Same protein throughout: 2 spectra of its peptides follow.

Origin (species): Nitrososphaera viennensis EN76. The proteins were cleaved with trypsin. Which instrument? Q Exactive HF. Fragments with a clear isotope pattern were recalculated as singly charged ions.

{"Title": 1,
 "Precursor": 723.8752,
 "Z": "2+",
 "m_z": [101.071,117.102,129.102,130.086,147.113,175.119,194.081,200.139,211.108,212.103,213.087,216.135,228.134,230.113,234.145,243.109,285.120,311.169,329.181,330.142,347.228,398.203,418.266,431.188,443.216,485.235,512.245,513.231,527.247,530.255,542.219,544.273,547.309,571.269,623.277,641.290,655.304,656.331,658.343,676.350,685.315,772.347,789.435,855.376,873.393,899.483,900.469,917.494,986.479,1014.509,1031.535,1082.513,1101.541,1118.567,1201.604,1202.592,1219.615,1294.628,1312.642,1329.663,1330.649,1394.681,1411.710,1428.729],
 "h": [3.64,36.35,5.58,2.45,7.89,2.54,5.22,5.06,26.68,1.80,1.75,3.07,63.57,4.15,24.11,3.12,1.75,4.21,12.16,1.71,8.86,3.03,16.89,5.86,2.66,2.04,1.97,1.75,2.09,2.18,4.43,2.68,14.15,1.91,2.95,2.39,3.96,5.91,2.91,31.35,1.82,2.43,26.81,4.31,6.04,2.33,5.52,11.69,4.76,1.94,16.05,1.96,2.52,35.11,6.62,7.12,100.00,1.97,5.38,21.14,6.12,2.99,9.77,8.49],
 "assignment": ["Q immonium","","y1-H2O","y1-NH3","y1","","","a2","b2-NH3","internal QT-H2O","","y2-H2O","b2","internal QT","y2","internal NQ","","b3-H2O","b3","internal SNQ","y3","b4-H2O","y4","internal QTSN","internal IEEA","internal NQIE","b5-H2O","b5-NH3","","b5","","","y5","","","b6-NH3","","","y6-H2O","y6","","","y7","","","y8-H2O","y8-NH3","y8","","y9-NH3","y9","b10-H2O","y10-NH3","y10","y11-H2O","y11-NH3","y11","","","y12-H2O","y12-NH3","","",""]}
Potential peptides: {"VQTSNQIEEALSK": 0.99}

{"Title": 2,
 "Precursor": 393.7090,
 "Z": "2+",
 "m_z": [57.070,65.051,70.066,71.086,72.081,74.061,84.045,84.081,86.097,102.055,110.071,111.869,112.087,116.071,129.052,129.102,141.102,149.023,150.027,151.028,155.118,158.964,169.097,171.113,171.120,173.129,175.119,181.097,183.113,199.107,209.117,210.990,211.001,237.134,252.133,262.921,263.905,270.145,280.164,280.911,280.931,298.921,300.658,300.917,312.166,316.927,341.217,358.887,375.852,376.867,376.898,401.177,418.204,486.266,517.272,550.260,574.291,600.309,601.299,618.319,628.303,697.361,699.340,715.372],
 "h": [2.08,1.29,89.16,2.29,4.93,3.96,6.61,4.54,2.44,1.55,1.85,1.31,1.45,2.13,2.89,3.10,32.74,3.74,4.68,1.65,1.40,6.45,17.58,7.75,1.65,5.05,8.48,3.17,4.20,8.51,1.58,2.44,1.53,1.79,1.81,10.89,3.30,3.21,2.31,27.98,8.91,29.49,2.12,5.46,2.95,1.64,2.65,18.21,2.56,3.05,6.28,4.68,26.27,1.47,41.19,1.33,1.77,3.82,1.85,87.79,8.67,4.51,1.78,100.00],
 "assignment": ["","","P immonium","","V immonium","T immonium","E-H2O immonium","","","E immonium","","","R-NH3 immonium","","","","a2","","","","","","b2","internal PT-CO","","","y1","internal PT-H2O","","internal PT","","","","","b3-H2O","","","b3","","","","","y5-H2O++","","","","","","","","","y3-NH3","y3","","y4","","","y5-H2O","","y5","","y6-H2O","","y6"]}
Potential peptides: {"APTVNER": 0.99}

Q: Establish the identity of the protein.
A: LemA family protein (NVIE_017520, A0A060HLB9).

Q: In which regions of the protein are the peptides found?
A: APTVNER (90-96), VQTSNQIEEALSK (97-109).

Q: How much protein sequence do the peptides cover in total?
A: 20/204 residues (10%).